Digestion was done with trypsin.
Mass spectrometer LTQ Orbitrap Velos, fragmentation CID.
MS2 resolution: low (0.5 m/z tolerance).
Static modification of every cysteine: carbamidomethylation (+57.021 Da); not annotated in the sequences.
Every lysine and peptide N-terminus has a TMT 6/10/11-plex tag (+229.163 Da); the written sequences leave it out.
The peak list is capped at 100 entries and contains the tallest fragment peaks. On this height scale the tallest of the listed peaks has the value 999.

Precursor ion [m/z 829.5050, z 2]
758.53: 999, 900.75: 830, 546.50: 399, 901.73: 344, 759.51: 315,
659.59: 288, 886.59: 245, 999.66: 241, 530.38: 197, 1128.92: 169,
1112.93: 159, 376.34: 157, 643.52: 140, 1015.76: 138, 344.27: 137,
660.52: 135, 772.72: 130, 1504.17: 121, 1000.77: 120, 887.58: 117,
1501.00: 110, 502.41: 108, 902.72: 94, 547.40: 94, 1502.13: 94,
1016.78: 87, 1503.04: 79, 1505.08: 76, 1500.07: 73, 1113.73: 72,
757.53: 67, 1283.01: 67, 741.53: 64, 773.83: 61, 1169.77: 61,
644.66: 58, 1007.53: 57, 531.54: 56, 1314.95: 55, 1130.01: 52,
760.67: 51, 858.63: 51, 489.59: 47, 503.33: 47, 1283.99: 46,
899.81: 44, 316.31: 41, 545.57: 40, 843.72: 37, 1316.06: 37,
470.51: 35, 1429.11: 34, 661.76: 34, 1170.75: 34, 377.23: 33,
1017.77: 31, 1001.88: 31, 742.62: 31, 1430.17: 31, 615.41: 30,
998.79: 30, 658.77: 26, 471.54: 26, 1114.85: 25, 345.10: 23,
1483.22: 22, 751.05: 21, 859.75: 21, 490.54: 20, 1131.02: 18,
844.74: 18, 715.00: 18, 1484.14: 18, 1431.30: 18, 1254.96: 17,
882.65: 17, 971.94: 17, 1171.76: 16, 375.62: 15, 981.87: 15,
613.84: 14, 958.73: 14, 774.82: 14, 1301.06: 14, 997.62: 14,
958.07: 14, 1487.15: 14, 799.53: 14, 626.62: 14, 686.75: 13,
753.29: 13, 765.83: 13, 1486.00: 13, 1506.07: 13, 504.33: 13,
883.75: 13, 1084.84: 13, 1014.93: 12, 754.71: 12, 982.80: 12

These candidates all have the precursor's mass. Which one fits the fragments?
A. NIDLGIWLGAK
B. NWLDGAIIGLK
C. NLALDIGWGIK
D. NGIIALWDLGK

Chosen: B (NWLDGAIIGLK). Count of matched b and y ions: 6 for A, 19 for B, 11 for C and 8 for D.

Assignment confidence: confident, 99%
What each peak is: a1 at 316.31, b1 at 344.27, y1 at 376.34, y1 iso1 at 377.23, y2 at 489.59, y2 iso1 at 490.54, a2 at 502.41, b2 at 530.38, b2 iso1 at 531.54, y3 at 546.50, y3 iso1 at 547.40, a3 at 615.41, b3 at 643.52, b3 iso1 at 644.66, y4 at 659.59, y4 iso1 at 660.52, b4-17 at 741.53, b4-17 iso1 at 742.62, b4 at 758.53, b4 iso1 at 759.51, y5 at 772.72, y5 iso1 at 773.83, y6 at 843.72, y6 iso1 at 844.74, a6 at 858.63, b6 at 886.59, b6 iso1 at 887.58, y7 at 900.75, y7 iso1 at 901.73, y8-17 at 998.79, b7 at 999.66, b7 iso1 at 1000.77, y8 at 1015.76, y8 iso1 at 1016.78, b8 at 1112.93, b8 iso1 at 1113.73, y9 at 1128.92, y9 iso1 at 1130.01, b9 at 1169.77, b9 iso1 at 1170.75, y10 at 1314.95, y10 iso1 at 1316.06